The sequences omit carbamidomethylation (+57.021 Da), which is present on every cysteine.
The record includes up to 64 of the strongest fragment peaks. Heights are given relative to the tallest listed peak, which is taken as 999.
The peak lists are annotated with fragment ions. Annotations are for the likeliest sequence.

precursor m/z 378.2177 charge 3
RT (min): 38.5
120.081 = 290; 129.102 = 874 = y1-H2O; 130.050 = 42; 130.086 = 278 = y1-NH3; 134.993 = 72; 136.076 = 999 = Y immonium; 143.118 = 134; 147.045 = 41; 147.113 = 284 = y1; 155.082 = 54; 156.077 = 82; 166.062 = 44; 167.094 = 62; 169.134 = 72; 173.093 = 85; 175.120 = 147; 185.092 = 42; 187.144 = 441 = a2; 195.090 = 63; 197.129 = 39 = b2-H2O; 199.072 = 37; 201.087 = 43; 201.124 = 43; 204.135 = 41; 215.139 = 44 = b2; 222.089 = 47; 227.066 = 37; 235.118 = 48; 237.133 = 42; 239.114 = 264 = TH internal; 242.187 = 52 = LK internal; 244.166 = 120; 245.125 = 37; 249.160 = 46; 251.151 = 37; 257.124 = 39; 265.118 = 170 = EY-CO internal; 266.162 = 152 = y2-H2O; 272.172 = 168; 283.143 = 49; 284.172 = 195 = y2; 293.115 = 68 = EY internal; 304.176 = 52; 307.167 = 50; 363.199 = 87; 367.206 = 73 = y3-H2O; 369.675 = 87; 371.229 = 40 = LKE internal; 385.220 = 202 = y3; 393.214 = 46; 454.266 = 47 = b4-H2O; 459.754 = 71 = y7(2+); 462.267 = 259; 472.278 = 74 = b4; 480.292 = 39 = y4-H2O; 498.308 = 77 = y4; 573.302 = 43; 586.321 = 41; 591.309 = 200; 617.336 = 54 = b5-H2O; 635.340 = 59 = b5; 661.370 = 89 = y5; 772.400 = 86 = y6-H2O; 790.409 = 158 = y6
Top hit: TLKEYLTHK
Assignment confidence: 0.99
Other candidates: -
Modifications: none | Elemental formula: C52H85N13O15 | Theoretical neutral mass: 1131.6288 Da | Bond coverage: 7 of 8 | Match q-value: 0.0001 | Protein match: Rab proteins geranylgeranyltransferase component A (101740100, A0A8R1WKF3) | Position in protein: 209-217 | Precursor neutral mass: 1131.631 Da

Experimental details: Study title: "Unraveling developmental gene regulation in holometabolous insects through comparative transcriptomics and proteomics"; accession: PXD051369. Taxonomy: Bombyx mori. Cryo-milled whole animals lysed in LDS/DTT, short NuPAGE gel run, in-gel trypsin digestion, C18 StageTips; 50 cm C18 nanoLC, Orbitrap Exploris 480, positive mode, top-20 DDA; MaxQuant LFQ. Conditions of this sample: material: whole animal; time: egg, freshly laid (white); stage: egg. The digestion used trypsin. Instrument: Orbitrap Exploris 480, HCD.